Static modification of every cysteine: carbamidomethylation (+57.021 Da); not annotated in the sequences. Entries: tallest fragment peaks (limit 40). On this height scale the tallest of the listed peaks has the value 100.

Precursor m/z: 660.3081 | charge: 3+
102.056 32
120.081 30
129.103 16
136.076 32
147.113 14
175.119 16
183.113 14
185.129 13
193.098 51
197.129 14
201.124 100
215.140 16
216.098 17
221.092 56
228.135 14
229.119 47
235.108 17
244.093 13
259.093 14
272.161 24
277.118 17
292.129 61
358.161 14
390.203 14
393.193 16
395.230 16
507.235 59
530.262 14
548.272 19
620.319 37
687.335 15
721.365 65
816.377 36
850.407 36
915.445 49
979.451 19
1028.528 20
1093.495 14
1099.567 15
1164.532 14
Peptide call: DLEEQSLANEETINSMR - 99%
Modified residues: none
Chemical formula: C79H131N23O34S
Calculated monoisotopic mass: 1977.8949 Da
Precursor error: +3.8 ppm
Bond coverage: 11 of 16
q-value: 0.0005
Protein: Myosin heavy chain, striated muscle-like isoform X1 (LOC116299520, A0A6P8IE54)
Position in protein: 1167-1183
Order not fixed by the main ion series: D1-L2, E4-L7, S15-M16
Assigned peaks:
- immonium E, 102.056
- y1+, 175.119
- a2+, 201.124
- b2+, 229.119
- internal-SLA, 272.161
- b3+, 358.161
- y3+, 393.193
- y4+, 507.235
- y5+, 620.319
- y6+, 721.365
- y7+, 850.407
- y8+, 979.451
- y9+, 1093.495
- y10+, 1164.532

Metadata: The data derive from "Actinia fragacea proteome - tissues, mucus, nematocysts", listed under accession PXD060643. In terms of species, the sample is from Actinia fragacea. Peptides were generated by digestion with trypsin. Note that the data were acquired on Q Exactive HF with HCD fragmentation.